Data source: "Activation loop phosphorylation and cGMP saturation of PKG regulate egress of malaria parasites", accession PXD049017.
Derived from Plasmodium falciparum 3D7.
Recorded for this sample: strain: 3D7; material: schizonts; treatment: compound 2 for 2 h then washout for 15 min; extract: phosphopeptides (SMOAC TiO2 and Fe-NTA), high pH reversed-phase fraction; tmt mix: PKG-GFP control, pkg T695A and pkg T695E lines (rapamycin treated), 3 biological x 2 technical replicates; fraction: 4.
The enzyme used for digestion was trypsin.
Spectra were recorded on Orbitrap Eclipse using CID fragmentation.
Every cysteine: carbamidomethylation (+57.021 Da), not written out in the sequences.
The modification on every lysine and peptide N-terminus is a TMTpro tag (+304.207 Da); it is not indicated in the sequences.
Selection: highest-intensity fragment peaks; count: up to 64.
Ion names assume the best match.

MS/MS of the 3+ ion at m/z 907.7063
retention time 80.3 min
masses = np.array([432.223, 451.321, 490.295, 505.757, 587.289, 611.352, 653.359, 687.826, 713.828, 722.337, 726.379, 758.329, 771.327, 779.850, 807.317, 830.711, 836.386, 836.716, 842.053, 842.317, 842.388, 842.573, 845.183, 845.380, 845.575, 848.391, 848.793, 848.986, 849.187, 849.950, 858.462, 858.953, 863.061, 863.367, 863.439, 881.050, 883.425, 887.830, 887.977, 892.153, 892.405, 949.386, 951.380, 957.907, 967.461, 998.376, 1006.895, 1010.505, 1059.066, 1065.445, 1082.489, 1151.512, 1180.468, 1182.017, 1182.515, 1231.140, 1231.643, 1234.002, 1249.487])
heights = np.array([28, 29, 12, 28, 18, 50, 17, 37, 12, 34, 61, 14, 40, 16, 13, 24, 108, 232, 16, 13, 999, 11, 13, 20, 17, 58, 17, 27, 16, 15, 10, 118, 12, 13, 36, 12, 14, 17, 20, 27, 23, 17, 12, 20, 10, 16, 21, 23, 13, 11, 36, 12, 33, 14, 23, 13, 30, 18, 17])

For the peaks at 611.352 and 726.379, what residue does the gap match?
Observed difference: 115.027. Matching residue: aspartate (D). Residue mass: 115.027.

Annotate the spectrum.
726.379 [y3], 611.352 [y2], 771.327 [y9^2], 687.826 [y8^2], 863.439 [y4], 1082.489 [b7-98], 722.337 [y9-98^2], 1180.468 [b7], 451.321 [y1], 432.223 [y4^2], 505.757 [y5^2], 1010.505 [y5], 1006.895 [b14-98^2], 587.289 [y6^2], 1249.487 [b8-98], 653.359 [b3], 949.386 [b13-98^2], 779.850 [y10-98^2], 998.376 [b13^2], 490.295 [b2], 951.380 [y12^2], 1065.445 [b6], 967.461 [b6-98]

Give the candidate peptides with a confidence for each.
GQYS[+79.9663]NMDS[+79.9663]SNYFHDCK [0.90]; alternatively GQYS[+79.9663]NMDSS[+79.9663]NYFHDCK [0.05]
The fragments leave the site open.